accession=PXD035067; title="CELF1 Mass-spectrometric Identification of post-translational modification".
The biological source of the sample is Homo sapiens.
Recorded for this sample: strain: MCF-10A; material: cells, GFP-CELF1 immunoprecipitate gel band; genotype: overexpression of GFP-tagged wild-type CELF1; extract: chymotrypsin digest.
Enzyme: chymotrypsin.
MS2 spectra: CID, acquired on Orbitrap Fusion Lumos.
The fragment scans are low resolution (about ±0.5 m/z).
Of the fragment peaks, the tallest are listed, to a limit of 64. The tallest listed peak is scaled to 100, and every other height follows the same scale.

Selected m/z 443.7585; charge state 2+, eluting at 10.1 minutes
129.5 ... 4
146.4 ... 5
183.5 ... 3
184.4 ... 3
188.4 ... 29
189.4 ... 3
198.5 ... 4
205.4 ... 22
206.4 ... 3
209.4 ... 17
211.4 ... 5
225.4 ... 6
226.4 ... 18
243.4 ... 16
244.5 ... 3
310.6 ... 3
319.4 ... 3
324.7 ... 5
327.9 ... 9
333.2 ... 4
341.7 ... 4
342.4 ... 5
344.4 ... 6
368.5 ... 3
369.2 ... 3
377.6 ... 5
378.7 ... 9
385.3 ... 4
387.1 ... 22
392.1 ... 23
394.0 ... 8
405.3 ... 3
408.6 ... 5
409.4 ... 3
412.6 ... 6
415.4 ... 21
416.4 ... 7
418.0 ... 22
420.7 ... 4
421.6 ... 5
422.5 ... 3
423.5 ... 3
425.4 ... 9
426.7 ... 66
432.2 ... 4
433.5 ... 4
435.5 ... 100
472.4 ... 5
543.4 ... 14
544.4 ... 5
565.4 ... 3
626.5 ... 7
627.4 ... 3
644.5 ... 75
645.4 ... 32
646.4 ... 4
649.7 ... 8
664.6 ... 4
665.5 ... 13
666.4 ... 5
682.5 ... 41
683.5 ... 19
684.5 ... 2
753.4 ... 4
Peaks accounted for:
  205.4 y1
  225.4 b2-H2O
  226.4 b2-NH3
  243.4 b2
  344.4 b3
  387.1 y6++
  415.4 y3
  416.4 y3 isotope
  472.4 b4
  543.4 y4
  544.4 y4 isotope
  626.5 y5-H2O
  644.5 y5
  645.4 y5 isotope
  664.6 b6-H2O
  665.5 b6-NH3
  666.4 b6-NH3 isotope
  682.5 b6
  683.5 b6 isotope
Likeliest peptide: NKTKPIW 0.99
PTMs: none | Monoisotopic mass: 885.5072 Da | Cleavages seen: 5 of 6 | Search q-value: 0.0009